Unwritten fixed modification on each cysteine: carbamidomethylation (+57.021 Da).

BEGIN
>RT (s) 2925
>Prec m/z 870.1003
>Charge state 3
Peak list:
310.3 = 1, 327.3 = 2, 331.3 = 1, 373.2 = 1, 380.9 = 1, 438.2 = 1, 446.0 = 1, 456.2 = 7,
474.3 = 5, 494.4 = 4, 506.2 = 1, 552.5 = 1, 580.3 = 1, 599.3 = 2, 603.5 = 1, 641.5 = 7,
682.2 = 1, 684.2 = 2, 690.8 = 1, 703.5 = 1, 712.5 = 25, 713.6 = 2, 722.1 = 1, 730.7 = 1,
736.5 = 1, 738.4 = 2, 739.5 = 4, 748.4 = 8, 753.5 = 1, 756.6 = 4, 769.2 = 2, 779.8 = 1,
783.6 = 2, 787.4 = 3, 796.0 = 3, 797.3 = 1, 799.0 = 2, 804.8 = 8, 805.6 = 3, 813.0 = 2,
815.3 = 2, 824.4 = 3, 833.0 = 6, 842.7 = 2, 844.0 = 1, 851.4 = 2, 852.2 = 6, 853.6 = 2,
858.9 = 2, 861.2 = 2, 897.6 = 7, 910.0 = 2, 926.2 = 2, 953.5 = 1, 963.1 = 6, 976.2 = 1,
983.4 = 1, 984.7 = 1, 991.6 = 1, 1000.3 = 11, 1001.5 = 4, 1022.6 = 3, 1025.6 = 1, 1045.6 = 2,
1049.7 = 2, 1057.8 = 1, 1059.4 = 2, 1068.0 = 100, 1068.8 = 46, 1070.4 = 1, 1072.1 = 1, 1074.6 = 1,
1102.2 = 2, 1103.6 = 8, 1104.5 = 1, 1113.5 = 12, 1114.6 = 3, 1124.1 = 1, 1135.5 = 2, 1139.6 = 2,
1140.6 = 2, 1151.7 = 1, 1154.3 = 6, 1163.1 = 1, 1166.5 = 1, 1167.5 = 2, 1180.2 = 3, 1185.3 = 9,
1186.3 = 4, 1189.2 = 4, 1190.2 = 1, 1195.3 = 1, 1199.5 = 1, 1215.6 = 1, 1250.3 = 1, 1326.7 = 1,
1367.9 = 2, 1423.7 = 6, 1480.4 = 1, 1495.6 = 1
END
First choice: GDETAPLMEKLPNVIEDDFYVGR, probability 0.90
Monoisotopic mass: 2607.2527 Da
Precursor error: +10.1 ppm
Explained intensity: 62%
Bonds covered: 14 of 22
Precursor neutral mass: 2607.279 Da
Fragment annotation: b5-H2O at 456.2; b5 at 474.3; y4 at 494.4; y5 at 641.5; y12^2+ at 712.5; b14^2+ at 748.4; y6 at 756.6; a8 at 787.4; b15-H2O^2+ at 796.0; b15^2+ at 804.8; b8 at 815.3; y14^2+ at 833.0; y15^2+ at 897.6; y16^2+ at 963.1; y8 at 1000.3; y8 isotope at 1001.5; y18^2+ at 1068.0; y19^2+ at 1103.6; y9 at 1113.5; y9 isotope at 1114.6; b20^2+ at 1139.6; y20^2+ at 1154.3; b21-H2O^2+ at 1180.2; b11 at 1185.3; b11 isotope at 1186.3; b21^2+ at 1189.2; y12 at 1423.7

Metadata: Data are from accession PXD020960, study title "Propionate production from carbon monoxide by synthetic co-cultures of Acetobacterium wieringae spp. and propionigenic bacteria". Species listed for the study: Acetobacterium wieringae and Anaerotignum neopropionicum DSM 3847. Conditions of this sample: strain: Acetobacterium wieringae strain JM + Anaerotignum neopropionicum DSM 3847; material: cell pellet; treatment: carbon monoxide with 20 mM acetate; medium: basal medium with 1 mM formate, 0.1 g/L yeast extract, 20 mM acetate, CO/N2/CO2 (50:30:20) headspace; time: day 15; extract: SDS lysate, in-gel trypsin digest; fraction: gel slice 1. Proteolysis was carried out with trypsin. Spectra from LTQ Orbitrap, fragmentation method CID. Fragment masses are of low resolution, good to about 0.5 m/z.